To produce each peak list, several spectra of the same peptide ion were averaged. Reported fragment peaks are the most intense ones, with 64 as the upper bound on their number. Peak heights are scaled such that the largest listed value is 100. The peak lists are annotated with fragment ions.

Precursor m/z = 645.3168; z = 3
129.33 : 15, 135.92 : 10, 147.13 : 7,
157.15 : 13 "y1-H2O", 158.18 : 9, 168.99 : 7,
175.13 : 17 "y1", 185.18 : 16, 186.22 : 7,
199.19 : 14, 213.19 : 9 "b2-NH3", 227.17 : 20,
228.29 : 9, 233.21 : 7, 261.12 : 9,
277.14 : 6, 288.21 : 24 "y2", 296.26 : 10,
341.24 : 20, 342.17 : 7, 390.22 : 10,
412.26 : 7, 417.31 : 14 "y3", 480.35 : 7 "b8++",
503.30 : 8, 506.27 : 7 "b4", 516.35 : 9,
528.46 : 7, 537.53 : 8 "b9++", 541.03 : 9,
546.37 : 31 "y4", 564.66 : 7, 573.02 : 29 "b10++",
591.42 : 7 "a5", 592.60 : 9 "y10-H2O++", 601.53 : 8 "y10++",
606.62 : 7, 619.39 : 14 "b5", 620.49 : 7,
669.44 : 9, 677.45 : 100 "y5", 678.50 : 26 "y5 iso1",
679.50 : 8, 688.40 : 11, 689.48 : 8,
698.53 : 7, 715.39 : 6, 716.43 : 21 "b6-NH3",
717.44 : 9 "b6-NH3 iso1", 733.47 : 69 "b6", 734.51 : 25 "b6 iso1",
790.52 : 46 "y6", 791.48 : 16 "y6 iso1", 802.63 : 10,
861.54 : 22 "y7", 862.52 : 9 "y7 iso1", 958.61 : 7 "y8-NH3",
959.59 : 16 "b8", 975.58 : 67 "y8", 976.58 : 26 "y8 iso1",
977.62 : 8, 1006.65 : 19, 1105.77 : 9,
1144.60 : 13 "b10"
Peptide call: KTM[+15.9949]EINPENAIMEELR (very strong)
Modified residues: oxidation on M3
Monoisotopic mass: 1932.9285 Da
Bonds covered: 11 of 15

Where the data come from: The sample was obtained from Zea mays. Fragmentation was carried out by HCD. Fragments were measured at unit resolution, so match them within 0.5 m/z.